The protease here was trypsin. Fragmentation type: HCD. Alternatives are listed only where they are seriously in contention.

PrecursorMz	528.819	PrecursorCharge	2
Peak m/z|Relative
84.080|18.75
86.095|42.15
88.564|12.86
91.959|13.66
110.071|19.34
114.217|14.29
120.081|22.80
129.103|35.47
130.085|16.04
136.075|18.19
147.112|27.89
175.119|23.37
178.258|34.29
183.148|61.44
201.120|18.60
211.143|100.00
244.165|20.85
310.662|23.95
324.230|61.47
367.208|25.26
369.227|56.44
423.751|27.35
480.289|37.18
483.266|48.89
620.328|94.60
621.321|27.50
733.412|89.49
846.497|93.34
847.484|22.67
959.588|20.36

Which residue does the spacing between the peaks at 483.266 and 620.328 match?
Gap 137.062: histidine (H), residue mass 137.059.

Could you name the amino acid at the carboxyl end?
R (arginine).

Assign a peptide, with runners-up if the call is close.
PLLLHNPPR
Confidence: 0.99

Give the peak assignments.
* 211.143 = b2
* 620.328 = y5
* 846.497 = y7
* 733.412 = y6
* 324.230 = b3
* 183.148 = a2
* 369.227 = y3
* 483.266 = y4
* 86.095 = imm(L/I)
* 480.289 = y8²⁺
* 423.751 = y7²⁺
* 367.208 = y6²⁺
* 310.662 = y5²⁺
* 175.119 = y1
* 959.588 = y8
* 110.071 = imm(H)